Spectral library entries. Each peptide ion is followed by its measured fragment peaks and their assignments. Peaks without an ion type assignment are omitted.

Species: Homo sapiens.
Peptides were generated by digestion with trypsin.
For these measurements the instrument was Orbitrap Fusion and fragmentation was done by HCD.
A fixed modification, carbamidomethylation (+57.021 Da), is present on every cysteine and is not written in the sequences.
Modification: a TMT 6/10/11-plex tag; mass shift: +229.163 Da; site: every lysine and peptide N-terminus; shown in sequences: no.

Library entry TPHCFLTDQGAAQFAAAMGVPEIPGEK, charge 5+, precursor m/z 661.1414
101.071	4	Imm-Q
120.081	23	Imm-F
155.081	5	internal PG
199.108	12	internal PE-CO
200.103	5	internal AQ
227.103	40	internal PE
230.170	8	intact tag
260.106	4	internal AMG
330.199	52	y4++
340.186	12	internal PEI
347.171	3	internal AQF
363.183	4	b4++
376.275	15	y1
436.718	6	b5++
493.260	5	b6++
499.789	3	y7++
505.318	11	y2
534.778	3	b7-H2O++
543.785	3	b7++
562.340	39	y3
565.328	5	b3
601.297	11	b8++
659.393	100	y4
665.327	9	b9++
684.831	3	b10-H2O++
685.332	4	b10-H2O++ isotope
693.838	34	b10++
720.846	4	b11-NH3++
725.362	3	b4
729.356	37	b11++
764.875	21	b12++
772.480	4	y5
820.398	3	b13-NH3++
828.904	36	b13++
872.428	3	b5
902.438	12	b14++
937.957	10	b15++
973.475	6	b16++
985.515	5	b6
998.572	14	y7
1008.995	4	b17++
1201.587	4	b8
Confidence in the match: 0.99

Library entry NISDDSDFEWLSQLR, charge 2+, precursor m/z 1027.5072
120.080	16	Imm-F
159.092	45	Imm-W
175.119	48	y1
230.170	95	intact tag
316.218	14	a1
344.213	100	b1
429.303	29	a2
457.297	43	b2
503.295	18	y4
544.328	16	b3
616.376	11	y5
659.357	57	b4
774.385	60	b5
802.457	42	y6
976.442	63	b7
1078.567	63	y8
1079.573	84	y8 isotope
1123.509	18	b8
1252.551	57	b9
1253.556	72	b9 isotope
1280.626	42	y10
1395.644	31	y11
1438.637	11	b10
1597.699	24	y13
Confidence in the match: 0.99

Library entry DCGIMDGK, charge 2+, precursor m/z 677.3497
230.170	50	intact tag
331.143	2	internal CGI
345.197	29	b1
376.276	11	y1
416.234	5	y6-H2O++
433.297	100	y2
477.233	6	a2
505.228	12	b2
534.256	2	a3
548.325	17	y3
562.249	16	b3
647.339	15	a4
668.345	14	parent-H2O++
675.334	24	b4
679.364	31	y4
806.374	13	b5
849.475	14	y6
921.402	92	b6
978.420	5	b7
1009.501	21	y7
Confidence in the match: 0.99